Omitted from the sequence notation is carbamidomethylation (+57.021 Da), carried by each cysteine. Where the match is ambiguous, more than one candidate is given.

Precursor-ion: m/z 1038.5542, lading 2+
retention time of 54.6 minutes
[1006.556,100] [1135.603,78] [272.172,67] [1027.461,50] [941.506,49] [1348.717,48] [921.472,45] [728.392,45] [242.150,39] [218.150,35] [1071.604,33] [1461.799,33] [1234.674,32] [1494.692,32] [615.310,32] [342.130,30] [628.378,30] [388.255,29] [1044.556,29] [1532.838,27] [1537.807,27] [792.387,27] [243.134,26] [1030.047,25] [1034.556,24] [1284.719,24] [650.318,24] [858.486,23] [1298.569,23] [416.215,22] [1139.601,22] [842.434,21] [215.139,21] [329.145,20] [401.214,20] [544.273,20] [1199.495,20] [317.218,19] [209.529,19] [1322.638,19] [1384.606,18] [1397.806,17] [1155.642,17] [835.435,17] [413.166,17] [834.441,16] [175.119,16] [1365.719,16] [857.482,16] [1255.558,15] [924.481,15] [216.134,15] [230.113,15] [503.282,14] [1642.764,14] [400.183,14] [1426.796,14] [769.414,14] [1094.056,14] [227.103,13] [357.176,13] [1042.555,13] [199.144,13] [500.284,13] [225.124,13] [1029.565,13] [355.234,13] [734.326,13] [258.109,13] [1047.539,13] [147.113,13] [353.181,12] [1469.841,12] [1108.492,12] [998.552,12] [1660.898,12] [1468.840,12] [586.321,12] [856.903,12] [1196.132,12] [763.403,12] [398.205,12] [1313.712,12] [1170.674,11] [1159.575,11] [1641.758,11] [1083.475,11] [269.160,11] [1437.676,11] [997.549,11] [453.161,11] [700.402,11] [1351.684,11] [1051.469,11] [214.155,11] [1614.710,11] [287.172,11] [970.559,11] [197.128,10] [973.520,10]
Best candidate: SKAEQALNVTLSAIM[Oxidation]DAVAK
Assignment confidence: 0.99
Other contenders: none found
Mass error: +0.3 ppm
Intensity explained: 54%
Bond coverage: 18 of 19
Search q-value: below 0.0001
Species: Cupriavidus necator
Residues whose order the peaks leave open: S1-K2
Fragment matches: y1 147.11; b2 216.13; y2 218.15; AVA internal 242.15; b3-H2O 269.16; b3 287.17; y3 317.22; AEQ internal 329.15; DAVA internal 357.18; y4 388.26; b4-H2O 398.21; AEQA internal 400.18; b4 416.22; y5 503.28; b5 544.27; y6-CH4SO 586.32; b6 615.31; y6 650.32; a7 700.40; b7 728.39; y7 763.40; y8 834.44; b8 842.43; y9 921.47; b9-NH3 924.48; b9 941.51; y10-CH4SO 970.56; precursor-CH4SO^2 1006.56; precursor-NH3^2 1030.05; y10 1034.56; b10 1042.56; y11-CH4SO 1071.60; y11 1135.60; b11 1155.64; y12-CH4SO 1170.67; y12 1234.67; y13-CH4SO 1284.72; b13 1313.71; y13 1348.72; y14-CH4SO 1397.81; b14 1426.80; y14 1461.80; y15-CH4SO 1468.84; y15-CH4SO iso1 1469.84; y15 1532.84; y16 1660.90

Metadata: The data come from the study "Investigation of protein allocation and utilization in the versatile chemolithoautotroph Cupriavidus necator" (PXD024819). Sample species: Cupriavidus necator H16. The sample: strain: H16 (DSM 428); genome: GCA_000009285.2; material: whole cells; setting: chemostat steady state; medium: minimal medium, ammonium limitation (fructose carbon source); dilution rate: 0.20 per hour. The digestion used trypsin. Run on Q Exactive HF, fragmented with HCD.